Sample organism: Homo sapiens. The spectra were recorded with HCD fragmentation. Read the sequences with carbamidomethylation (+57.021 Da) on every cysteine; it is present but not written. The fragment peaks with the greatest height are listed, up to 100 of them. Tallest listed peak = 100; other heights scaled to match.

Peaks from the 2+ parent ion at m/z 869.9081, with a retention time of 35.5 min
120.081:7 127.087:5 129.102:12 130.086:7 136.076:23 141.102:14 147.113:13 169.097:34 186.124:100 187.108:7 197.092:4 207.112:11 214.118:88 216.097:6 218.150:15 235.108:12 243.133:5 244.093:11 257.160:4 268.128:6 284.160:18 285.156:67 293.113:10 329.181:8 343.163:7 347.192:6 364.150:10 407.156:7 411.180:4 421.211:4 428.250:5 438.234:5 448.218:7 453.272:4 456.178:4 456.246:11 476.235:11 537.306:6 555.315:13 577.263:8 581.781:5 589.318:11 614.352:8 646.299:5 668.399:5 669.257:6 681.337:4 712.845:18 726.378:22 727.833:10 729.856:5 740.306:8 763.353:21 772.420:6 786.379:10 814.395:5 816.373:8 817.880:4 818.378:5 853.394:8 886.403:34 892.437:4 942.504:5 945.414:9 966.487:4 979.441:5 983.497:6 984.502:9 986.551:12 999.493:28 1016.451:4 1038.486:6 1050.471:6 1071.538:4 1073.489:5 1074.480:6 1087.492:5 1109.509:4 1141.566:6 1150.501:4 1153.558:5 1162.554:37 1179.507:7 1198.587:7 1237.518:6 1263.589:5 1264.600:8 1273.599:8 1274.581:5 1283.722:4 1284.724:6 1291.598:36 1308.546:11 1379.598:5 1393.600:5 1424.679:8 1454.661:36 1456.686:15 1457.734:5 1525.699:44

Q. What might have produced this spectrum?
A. NVAYEYLCHLEEAK (99%)

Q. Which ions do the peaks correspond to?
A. 186.124 -> a2, 214.118 -> b2, 285.156 -> b3, 1525.699 -> y12, 1162.554 -> y9, 1291.598 -> y10, 1454.661 -> y11, 886.403 -> y7, 999.493 -> y8, 136.076 -> Y immonium, 726.378 -> y6, 763.353 -> y12^2, 218.150 -> y2, 147.113 -> y1, 235.108 -> AY internal, 129.102 -> y1-H2O, 589.318 -> y5, 476.235 -> y4, 207.112 -> AY-CO internal, 364.150 -> AYE internal, 727.833 -> y11^2, 293.113 -> YE internal, 1273.599 -> y10-H2O, 329.181 -> y3-H2O, 577.263 -> b5, 448.218 -> b4, 130.086 -> y1-NH3, 268.128 -> b3-NH3, 347.192 -> y3, 581.781 -> y9^2, 1263.589 -> b10, 243.133 -> LE internal, 1274.581 -> y10-NH3, 646.299 -> y10^2, 197.092 -> b2-NH3, 257.160 -> a3, 1150.501 -> b9, 411.180 -> LCH internal, 456.178 -> YEY internal

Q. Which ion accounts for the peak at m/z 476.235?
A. m/z 476.235 is labelled y4, which refers to the last 4 residues (EEAK), charge 1+.

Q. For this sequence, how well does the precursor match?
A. theoretical_mz=869.9089; error=-0.9 ppm.